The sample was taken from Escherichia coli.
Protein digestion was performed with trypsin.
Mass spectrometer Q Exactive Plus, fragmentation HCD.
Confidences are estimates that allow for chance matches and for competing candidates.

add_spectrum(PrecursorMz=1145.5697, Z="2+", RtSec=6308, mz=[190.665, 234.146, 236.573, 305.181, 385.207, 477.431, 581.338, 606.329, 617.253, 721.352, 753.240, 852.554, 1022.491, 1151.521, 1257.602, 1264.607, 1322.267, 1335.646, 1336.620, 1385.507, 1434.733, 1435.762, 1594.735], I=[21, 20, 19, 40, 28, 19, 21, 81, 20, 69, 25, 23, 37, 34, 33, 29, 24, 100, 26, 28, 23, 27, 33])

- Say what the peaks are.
  1335.646,y13
606.329,y6
721.352,y7
305.181,y3
1022.491,y10
1151.521,y11
1594.735,y15
1264.607,y12
385.207,b4
1434.733,y14
234.146,y2

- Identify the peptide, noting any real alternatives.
  LGVDPLTC(+57.02)VALEDSVN(+0.98)GMIASK [firm, 99%]

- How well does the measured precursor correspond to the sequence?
  Referenced to the computed m/z of 1145.5689, the error is +0.7 ppm.

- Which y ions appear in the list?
  y2, y3, y6, y7, y10, y11, y12, y13, y14 and y15.

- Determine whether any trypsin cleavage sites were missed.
  There are none.